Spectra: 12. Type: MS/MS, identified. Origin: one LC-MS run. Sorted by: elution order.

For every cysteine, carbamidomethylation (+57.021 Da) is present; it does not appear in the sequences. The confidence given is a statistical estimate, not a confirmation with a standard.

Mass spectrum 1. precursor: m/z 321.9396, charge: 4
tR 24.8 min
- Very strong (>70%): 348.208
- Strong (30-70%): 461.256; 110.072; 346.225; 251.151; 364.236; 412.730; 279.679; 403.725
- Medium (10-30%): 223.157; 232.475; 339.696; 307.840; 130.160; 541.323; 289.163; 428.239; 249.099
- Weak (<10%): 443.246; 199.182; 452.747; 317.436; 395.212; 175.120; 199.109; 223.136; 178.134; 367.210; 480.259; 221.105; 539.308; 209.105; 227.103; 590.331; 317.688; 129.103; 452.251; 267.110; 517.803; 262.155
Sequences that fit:
- HLLPEHIRRN [very high]
Mods: none
Neutral mass: 1283.729 Da
Assignments: 110.07 [Imm-H] | 199.11 [internal-PE-CO] | 223.14 [y3^2] | 223.16 [a2] | 227.10 [internal-PE] | 232.48 [y5^3] | 249.10 [internal-EH-H2O] | 251.15 [b2] | 267.11 [internal-EH] | 279.68 [y4^2] | 289.16 [y2] | 307.84 [y7^3] | 317.44 [p-H2O^4] | 317.69 [p-H2O^4+i] | 339.70 [y5-NH3^2] | 346.23 [b3-H2O] | 348.21 [y5^2] | 364.24 [b3] | 403.73 [y6-H2O^2] | 412.73 [y6^2] | 428.24 [y3-NH3] | 452.25 [y7-H2O^2] | 452.75 [y7-NH3^2] | 461.26 [y7^2] | 517.80 [y8^2] | 541.32 [y4-NH3] | 590.33 [b5]

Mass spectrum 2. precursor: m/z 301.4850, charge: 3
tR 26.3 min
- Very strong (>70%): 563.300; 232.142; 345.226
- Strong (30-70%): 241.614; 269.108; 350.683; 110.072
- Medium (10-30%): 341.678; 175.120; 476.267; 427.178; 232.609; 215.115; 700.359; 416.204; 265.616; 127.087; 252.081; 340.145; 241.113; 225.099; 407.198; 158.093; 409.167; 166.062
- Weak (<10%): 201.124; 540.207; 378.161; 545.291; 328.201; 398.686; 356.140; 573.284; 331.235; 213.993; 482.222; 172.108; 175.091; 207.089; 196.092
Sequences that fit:
- AMHSMLGR [very high]
Mods: none
Neutral mass: 901.433 Da
Assignments: 110.07 [Imm-H] | 158.09 [y1-NH3] | 175.09 [a2] | 175.12 [y1] | 207.09 [internal-HS-H2O] | 215.12 [y2-NH3] | 225.10 [internal-HS] | 232.14 [y2] | 241.11 [internal-MH-CO] | 269.11 [internal-MH] | 328.20 [y3-NH3] | 340.15 [b3] | 341.68 [y6-H2O^2] | 345.23 [y3] | 350.68 [y6^2] | 356.14 [internal-MHS] | 407.20 [y7-H2O^2] | 409.17 [b4-H2O] | 416.20 [y7^2] | 427.18 [b4] | 476.27 [y4] | 540.21 [b5-H2O] | 545.29 [y5-H2O] | 563.30 [y5] | 700.36 [y6]

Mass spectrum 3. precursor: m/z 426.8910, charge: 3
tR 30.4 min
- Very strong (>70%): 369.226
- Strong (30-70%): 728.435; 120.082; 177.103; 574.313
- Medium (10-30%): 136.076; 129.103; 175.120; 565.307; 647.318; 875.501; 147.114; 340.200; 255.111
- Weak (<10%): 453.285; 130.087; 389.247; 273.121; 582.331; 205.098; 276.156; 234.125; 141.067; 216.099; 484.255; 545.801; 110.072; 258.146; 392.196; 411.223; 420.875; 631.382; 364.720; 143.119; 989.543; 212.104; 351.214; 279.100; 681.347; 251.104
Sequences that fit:
- MGTNFPNKIEK [very high]
Mods: none
Neutral mass: 1277.651 Da
Assignments: 120.08 [Imm-F] | 129.10 [y1-H2O] | 130.09 [y1-NH3] | 147.11 [y1] | 255.11 [internal-GTN-H2O] | 258.15 [y2-H2O] | 273.12 [internal-GTN] | 276.16 [y2] | 340.20 [internal-PNK] | 364.72 [y6^2] | 453.29 [internal-PNKI] | 545.80 [y9^2] | 565.31 [y10-H2O^2] | 574.31 [y10^2] | 582.33 [internal-PNKIE] | 631.38 [y5] | 728.44 [y6] | 875.50 [y7] | 989.54 [y8]

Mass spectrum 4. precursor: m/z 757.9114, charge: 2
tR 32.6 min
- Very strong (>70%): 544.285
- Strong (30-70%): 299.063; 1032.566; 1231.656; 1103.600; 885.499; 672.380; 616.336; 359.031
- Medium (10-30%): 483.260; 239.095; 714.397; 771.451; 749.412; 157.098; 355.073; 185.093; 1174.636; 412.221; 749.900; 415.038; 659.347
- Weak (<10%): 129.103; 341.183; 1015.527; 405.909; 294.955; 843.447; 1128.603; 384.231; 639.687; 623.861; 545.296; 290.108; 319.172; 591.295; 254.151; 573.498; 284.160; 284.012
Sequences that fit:
- SPVGAAFNVKPQGSR [very high]
Mods: none
Neutral mass: 1513.808 Da
Assignments: 157.10 [a2] | 185.09 [b2] | 254.15 [internal-PVG] | 284.16 [b3] | 319.17 [y3] | 341.18 [b4] | 412.22 [b5] | 483.26 [b6] | 544.29 [y5] | 616.34 [y12^2] | 672.38 [y6] | 714.40 [y14^2] | 771.45 [y7] | 843.45 [b9] | 885.50 [y8] | 1015.53 [y9-NH3] | 1032.57 [y9] | 1103.60 [y10] | 1174.64 [y11] | 1231.66 [y12]

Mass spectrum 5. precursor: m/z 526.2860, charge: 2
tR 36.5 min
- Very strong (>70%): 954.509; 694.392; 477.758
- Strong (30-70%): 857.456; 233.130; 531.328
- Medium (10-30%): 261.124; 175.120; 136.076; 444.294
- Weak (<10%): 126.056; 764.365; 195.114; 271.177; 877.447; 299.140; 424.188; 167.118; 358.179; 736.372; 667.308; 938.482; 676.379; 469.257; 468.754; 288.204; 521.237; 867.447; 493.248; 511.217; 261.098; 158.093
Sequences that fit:
- PPYYSGVIR [very high]
Mods: none
Neutral mass: 1050.557 Da
Assignments: 136.08 [Imm-Y] | 158.09 [y1-NH3] | 167.12 [a2] | 175.12 [y1] | 195.11 [b2] | 233.13 [internal-PY-CO] | 261.12 [internal-PY] | 271.18 [y2-NH3] | 288.20 [y2] | 358.18 [b3] | 424.19 [internal-PYY] | 444.29 [y4] | 468.75 [y8-H2O^2] | 469.26 [y8-H2O^2+i] | 477.76 [y8^2] | 493.25 [a4] | 521.24 [b4] | 531.33 [y5] | 667.31 [internal-PYYSGV] | 676.38 [y6-H2O] | 694.39 [y6] | 736.37 [a7] | 764.37 [b7] | 857.46 [y7] | 877.45 [b8] | 954.51 [y8]

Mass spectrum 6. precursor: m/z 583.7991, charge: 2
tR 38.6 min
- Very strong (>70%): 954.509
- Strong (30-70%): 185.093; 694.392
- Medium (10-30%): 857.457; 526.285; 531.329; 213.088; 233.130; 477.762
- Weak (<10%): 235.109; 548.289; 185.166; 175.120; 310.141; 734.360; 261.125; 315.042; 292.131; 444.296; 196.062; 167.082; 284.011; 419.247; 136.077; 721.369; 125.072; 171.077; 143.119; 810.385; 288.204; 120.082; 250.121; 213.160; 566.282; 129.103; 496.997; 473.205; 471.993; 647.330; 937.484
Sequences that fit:
- DPPYYSGVIR [very high]
Mods: none
Neutral mass: 1165.584 Da
Assignments: 136.08 [Imm-Y] | 175.12 [y1] | 185.09 [a2] | 185.17 [internal-VI-CO] | 213.09 [b2] | 213.16 [internal-VI] | 233.13 [internal-PY-CO] | 261.13 [internal-PY] | 288.20 [y2] | 292.13 [b3-H2O] | 310.14 [b3] | 444.30 [y4] | 473.21 [b4] | 477.76 [y8^2] | 526.29 [y9^2] | 531.33 [y5] | 694.39 [y6] | 857.46 [y7] | 937.48 [y8-NH3] | 954.51 [y8]

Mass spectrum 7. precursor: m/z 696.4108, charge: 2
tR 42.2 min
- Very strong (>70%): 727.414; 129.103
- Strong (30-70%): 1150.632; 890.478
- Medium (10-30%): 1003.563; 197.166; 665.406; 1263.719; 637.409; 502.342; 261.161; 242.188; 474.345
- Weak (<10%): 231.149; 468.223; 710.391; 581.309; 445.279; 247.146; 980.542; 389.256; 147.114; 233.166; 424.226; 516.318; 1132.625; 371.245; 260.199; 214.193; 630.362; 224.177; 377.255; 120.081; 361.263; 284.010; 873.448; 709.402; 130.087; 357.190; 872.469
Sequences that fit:
- KIFLYPNAGQLK [very high]
Mods: none
Neutral mass: 1390.807 Da
Assignments: 120.08 [Imm-F] | 129.10 [y1-H2O] | 130.09 [y1-NH3] | 147.11 [y1] | 214.19 [a2] | 224.18 [b2-H2O] | 233.17 [internal-IF-CO] | 242.19 [b2] | 260.20 [y2] | 261.16 [internal-IF] | 361.26 [a3] | 371.25 [b3-H2O] | 389.26 [b3] | 424.23 [internal-FLY] | 445.28 [y4] | 468.22 [internal-PNAGQ] | 474.35 [a4] | 502.34 [b4] | 516.32 [y5] | 581.31 [internal-PNAGQL] | 630.36 [y6] | 637.41 [a5] | 665.41 [b5] | 710.39 [y7-NH3] | 727.41 [y7] | 873.45 [y8-NH3] | 890.48 [y8] | 1003.56 [y9] | 1132.63 [b10] | 1150.63 [y10] | 1263.72 [y11]

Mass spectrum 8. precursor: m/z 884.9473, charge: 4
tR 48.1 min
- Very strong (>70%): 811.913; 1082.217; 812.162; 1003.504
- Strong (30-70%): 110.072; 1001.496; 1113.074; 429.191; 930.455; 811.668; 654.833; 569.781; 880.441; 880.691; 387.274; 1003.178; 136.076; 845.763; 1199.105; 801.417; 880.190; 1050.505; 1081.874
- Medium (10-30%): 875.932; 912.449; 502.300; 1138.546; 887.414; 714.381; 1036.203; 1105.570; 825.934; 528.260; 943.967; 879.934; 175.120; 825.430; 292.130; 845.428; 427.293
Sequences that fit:
- (+43.01)-LPEHIRRNFTSAGDHIIIDGLHAESPDDLVR [high]
Mods: carbamylation on the N-terminus
Neutral mass: 3535.760 Da
Assignments: 110.07 [Imm-H] | 175.12 [y1] | 387.27 [y3] | 502.30 [y4] | 569.78 [y10^2] | 654.83 [y12^2] | 714.38 [y6] | 801.42 [y7] | 825.43 [y15^2] | 825.93 [y15^2+i] | 912.45 [y8-H2O] | 930.46 [y8] | 1001.50 [y9] | 1138.55 [y10]

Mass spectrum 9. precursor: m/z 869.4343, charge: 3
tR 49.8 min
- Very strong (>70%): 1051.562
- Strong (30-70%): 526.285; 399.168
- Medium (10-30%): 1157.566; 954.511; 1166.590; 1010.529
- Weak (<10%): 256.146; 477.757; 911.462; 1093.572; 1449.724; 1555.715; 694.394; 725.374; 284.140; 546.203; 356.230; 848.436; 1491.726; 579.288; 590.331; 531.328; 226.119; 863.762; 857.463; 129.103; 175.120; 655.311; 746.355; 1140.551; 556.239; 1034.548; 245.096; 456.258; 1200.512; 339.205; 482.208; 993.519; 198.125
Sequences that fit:
- KLNPQNSEVM(+15.99)PWDPPYYSGVIR [very high]
Mods: oxidation on M10
Neutral mass: 2605.281 Da
Assignments: 175.12 [y1] | 198.13 [internal-PQ-CO] | 226.12 [internal-PQ] | 245.10 [internal-M(+15.99)P] | 256.15 [internal-PW-CO] | 284.14 [internal-PW] | 339.21 [b3-NH3] | 356.23 [b3] | 399.17 [internal-PWD] | 477.76 [y8^2] | 526.29 [y9^2] | 531.33 [y5] | 546.20 [internal-M(+15.99)PWD] | 556.24 [internal-PQNSE] | 579.29 [b10^2] | 655.31 [internal-PQNSEV] | 694.39 [y6] | 857.46 [y7] | 863.76 [p-NH3^3] | 911.46 [b8] | 954.51 [y8] | 1010.53 [b9] | 1051.56 [y9] | 1093.57 [b10-CH4SO] | 1140.55 [b10-NH3] | 1157.57 [b10] | 1166.59 [y10] | 1449.72 [y12] | 1491.73 [b13-CH4SO] | 1555.72 [b13]

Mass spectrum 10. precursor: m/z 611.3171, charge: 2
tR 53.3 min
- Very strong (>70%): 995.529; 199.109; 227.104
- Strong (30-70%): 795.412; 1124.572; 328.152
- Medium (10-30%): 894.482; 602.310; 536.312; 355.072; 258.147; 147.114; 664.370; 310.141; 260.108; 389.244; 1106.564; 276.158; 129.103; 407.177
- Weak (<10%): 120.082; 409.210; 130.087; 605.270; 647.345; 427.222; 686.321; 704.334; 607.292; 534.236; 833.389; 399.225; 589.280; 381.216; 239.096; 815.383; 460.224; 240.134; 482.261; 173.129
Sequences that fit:
- PETVMQFLEK [very high]
Mods: none
Neutral mass: 1220.620 Da
Assignments: 120.08 [Imm-F] | 129.10 [y1-H2O] | 130.09 [y1-NH3] | 147.11 [y1] | 199.11 [a2] | 227.10 [b2] | 258.15 [y2-H2O] | 260.11 [internal-MQ] | 276.16 [y2] | 310.14 [b3-H2O] | 328.15 [b3] | 389.24 [y3] | 399.23 [a4] | 407.18 [internal-MQF] | 409.21 [b4-H2O] | 427.22 [b4] | 460.22 [internal-TVMQ] | 536.31 [y4] | 602.31 [p-H2O^2] | 647.35 [y5-NH3] | 664.37 [y5] | 686.32 [b6] | 795.41 [y6] | 815.38 [b7-H2O] | 833.39 [b7] | 894.48 [y7] | 995.53 [y8] | 1106.56 [y9-H2O] | 1124.57 [y9]

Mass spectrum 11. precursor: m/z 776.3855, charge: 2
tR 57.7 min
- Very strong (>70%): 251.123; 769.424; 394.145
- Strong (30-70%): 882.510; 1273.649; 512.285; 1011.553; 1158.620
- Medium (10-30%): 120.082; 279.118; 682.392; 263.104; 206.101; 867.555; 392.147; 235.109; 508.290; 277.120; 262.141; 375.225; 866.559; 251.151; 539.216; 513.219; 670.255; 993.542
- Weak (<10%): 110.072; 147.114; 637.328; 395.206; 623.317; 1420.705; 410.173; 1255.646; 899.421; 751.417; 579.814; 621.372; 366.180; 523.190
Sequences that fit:
- MFDFEISGIHLDK [very high]
Mods: none
Neutral mass: 1550.756 Da
Assignments: 110.07 [Imm-H] | 120.08 [Imm-F] | 147.11 [y1] | 235.11 [internal-FD-CO] | 251.12 [a2] | 251.15 [internal-IH] | 262.14 [y2] | 263.10 [internal-FD] | 277.12 [internal-FE] | 279.12 [b2] | 366.18 [internal-HLD] | 375.23 [y3] | 392.15 [internal-DFE] | 394.15 [b3] | 395.21 [internal-SGIH] | 410.17 [internal-FDF] | 512.29 [y4] | 539.22 [internal-FDFE] | 579.81 [y10^2] | 637.33 [y11^2] | 670.26 [b5] | 682.39 [y6] | 751.42 [y7-H2O] | 769.42 [y7] | 882.51 [y8] | 993.54 [y9-H2O] | 1011.55 [y9] | 1158.62 [y10] | 1255.65 [y11-H2O] | 1273.65 [y11] | 1420.71 [y12]

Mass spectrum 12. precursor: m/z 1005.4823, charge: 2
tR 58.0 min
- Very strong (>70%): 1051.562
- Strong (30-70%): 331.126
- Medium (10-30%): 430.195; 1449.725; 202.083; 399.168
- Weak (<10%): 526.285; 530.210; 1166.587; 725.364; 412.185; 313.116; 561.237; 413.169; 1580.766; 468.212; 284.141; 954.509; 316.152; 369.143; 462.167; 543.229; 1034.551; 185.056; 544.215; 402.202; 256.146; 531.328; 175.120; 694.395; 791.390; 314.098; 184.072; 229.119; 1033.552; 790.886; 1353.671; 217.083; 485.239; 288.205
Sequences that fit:
- NSEVMPWDPPYYSGVIR [very high]
Mods: none
Neutral mass: 2008.950 Da
Assignments: 175.12 [y1] | 184.07 [b2-H2O] | 185.06 [b2-NH3] | 202.08 [b2] | 217.08 [internal-SE] | 229.12 [internal-EV] | 256.15 [internal-PW-CO] | 284.14 [internal-PW] | 288.21 [y2] | 313.12 [b3-H2O] | 314.10 [b3-NH3] | 316.15 [internal-SEV] | 331.13 [b3] | 399.17 [internal-PWD] | 402.20 [a4] | 412.19 [b4-H2O] | 413.17 [b4-NH3] | 430.20 [b4] | 526.29 [y9^2] | 530.21 [internal-MPWD] | 531.33 [y5] | 543.23 [b5-H2O] | 544.22 [b5-NH3] | 561.24 [b5] | 694.40 [y6] | 725.36 [y12^2] | 790.89 [y13^2] | 791.39 [y13^2+i] | 954.51 [y8] | 1033.55 [y9-H2O] | 1051.56 [y9] | 1166.59 [y10] | 1449.73 [y12] | 1580.77 [y13]

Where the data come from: The biological source of the sample is Homo sapiens. Fragmentation: HCD.